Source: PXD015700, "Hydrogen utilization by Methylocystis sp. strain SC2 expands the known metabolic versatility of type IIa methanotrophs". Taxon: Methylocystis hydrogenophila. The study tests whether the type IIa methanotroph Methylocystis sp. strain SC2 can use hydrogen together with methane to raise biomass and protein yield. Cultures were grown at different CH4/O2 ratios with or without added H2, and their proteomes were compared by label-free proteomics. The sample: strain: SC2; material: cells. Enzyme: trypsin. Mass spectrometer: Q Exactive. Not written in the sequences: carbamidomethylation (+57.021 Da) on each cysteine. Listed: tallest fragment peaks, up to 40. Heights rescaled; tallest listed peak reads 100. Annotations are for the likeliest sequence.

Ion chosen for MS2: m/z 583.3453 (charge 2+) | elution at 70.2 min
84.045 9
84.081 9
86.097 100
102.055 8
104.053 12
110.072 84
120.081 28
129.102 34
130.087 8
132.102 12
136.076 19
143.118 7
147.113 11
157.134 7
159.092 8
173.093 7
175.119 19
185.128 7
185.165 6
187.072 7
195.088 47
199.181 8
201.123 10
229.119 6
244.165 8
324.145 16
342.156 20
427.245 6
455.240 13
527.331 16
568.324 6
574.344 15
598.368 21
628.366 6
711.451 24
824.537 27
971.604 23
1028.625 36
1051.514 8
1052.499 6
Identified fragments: y1+ +R (175.12) | y5+ (527.33) | y6+ +A (598.37) | y7+ +L (711.45) | y8+ +L (824.54) | y9+ +F (971.60) | y10+ +G (1028.63) | b2+ +HG (195.09) | b3+ +F (342.16) | b4+ +L (455.24) | b5+ +L (568.32) | b3-H2O+ (324.15) | a4+ (427.25) | parent-H2O++ (574.34) | internal LA-CO (157.13) | internal LA (185.13) | L/I immonium (86.10) | H immonium (110.07) | F immonium (120.08)
Proposed peptide: HGFLLAPALAR
Reliability: 0.99
Calculated mass: 1164.6768 Da
Explained intensity: 71%
Bonds covered: 7 of 10
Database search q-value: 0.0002
Precursor neutral mass: 1164.676 Da
Order not shown by the fragments: P7-A10